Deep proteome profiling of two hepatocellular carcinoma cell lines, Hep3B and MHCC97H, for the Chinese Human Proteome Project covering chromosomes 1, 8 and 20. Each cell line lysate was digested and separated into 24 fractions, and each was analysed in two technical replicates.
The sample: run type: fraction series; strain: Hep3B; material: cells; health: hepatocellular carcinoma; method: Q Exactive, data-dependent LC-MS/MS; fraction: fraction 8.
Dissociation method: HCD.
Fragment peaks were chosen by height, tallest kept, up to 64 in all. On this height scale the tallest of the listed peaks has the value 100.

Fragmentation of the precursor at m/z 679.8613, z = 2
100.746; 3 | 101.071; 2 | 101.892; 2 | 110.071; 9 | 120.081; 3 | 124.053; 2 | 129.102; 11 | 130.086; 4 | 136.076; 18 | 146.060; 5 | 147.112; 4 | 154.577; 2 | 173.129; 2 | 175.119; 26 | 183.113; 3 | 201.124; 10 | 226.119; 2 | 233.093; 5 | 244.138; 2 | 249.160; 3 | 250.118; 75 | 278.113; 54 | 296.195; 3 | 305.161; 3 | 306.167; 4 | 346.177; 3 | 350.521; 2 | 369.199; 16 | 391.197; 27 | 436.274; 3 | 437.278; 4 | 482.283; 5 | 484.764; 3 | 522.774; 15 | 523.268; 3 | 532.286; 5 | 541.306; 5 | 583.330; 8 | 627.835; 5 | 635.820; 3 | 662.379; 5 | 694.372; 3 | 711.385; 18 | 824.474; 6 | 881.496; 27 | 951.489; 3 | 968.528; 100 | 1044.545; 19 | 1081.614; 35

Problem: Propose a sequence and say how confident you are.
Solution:
- NYISGIQTIGHR 0.99

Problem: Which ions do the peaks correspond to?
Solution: immonium Q = 101.071; immonium H = 110.071; immonium Y = 136.076; int. IS-CO = 173.129; y1+ = 175.119; int. IS-H2O = 183.113; int. IS = 201.124; a2+ = 250.118; b2+ = 278.113; y3+ = 369.199; b3+ = 391.197; y4+ = 482.283; y9++ = 484.764; y10++ = 541.306; y5+ = 583.330; y6+ = 711.385; y7+ = 824.474; y8+ = 881.496; y9+ = 968.528; y10+ = 1081.614